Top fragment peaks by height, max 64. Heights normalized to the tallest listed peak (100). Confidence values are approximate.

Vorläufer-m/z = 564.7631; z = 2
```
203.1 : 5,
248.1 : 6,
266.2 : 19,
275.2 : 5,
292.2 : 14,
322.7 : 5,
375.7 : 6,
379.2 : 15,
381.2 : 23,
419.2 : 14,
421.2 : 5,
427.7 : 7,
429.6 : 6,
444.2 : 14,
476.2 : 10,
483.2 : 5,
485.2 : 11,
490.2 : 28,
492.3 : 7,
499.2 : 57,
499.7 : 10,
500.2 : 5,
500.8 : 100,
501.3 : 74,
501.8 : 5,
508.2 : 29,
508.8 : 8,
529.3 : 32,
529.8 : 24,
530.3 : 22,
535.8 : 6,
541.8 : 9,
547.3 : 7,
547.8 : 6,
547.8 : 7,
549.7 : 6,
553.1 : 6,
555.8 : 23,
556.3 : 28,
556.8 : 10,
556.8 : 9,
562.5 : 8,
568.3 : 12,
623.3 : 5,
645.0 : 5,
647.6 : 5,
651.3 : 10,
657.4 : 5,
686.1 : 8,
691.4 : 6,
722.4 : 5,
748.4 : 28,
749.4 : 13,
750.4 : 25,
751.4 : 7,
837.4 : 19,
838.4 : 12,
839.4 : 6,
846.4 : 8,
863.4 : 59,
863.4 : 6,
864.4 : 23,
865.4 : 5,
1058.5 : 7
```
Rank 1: AGHDNRVSC(cam)L
Match probability: 99%
Formula: C44H73N17O16S; Measured neutral mass: 1127.512 Da; Order not fixed by the main ion series: N5-R6
Explained peaks: {"248.1": "b3-H2O", "266.2": "b3", "275.2": "y2-NH3", "292.2": "y2", "379.2": "y3", "381.2": "b4", "419.2": "b8 2+", "499.2": "b9 2+", "500.8": "y8 2+", "529.3": "y9 2+", "555.8": "parent-H2O 2+", "623.3": "a6", "651.3": "b6", "722.4": "a7", "748.4": "y6", "749.4": "y6 isotope", "750.4": "b7", "751.4": "b7 isotope", "837.4": "b8", "838.4": "b8 isotope", "846.4": "y7-NH3", "863.4": "y7"}

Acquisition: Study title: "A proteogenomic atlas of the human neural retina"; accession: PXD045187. This one is from Homo sapiens. Sample conditions: material: neural retina; clinical group: healthy (no visual impairment). The protein sample was treated with chymotrypsin for digestion. Instrument for these spectra: timsTOF Pro 2. Fragments were measured at unit resolution, so match them within 0.5 m/z.